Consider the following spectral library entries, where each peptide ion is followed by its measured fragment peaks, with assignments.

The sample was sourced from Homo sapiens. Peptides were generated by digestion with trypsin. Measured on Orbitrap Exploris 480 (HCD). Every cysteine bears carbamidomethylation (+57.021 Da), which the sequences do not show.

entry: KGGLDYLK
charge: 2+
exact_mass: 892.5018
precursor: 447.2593
mz: [101.07,102.06,104.05,110.07,113.07,120.08,129.10,130.09,131.08,136.08,147.11,158.09,159.08,173.13,175.12,187.14,201.12,215.14,226.36,226.39,233.09,243.14,247.11,250.12,254.15,260.20,273.12,288.20,301.17,305.16,318.15,346.14,359.24,375.24,376.24,423.26,430.69,438.75,454.23,471.26,488.28,490.26,491.26,506.23,599.31,601.33,602.31,603.30,606.32,617.32,619.30,620.31,621.31,633.32,634.32,678.31,708.39,733.40,734.39,747.40,765.42,780.40,790.38,821.44]
intensity: [0.074,0.122,0.079,0.111,0.069,0.143,0.514,0.245,0.156,0.574,0.397,0.062,0.153,0.251,0.330,0.197,0.064,0.089,1.000,0.117,0.051,0.046,0.069,0.218,0.097,0.061,0.061,0.058,0.062,0.049,0.260,0.209,0.071,0.159,0.169,0.109,0.057,0.238,0.065,0.117,0.169,0.228,0.324,0.065,0.080,0.149,0.094,0.081,0.049,0.341,0.180,0.395,0.533,0.049,0.128,0.160,0.067,0.082,0.304,0.100,0.500,0.058,0.075,0.109]
ann: [null,null,null,null,null,null,"y1-H2O","y1-NH3",null,"imm(Y)","y1",null,null,null,null,null,null,null,null,null,null,null,null,null,null,"y2",null,null,null,null,null,null,null,null,null,"y3",null,"p-NH3++","b5-NH3","b5",null,null,null,null,null,null,null,null,"a6",null,null,null,null,null,"b6",null,"y6",null,null,"b7","y7",null,null,null]
P(correct): 99%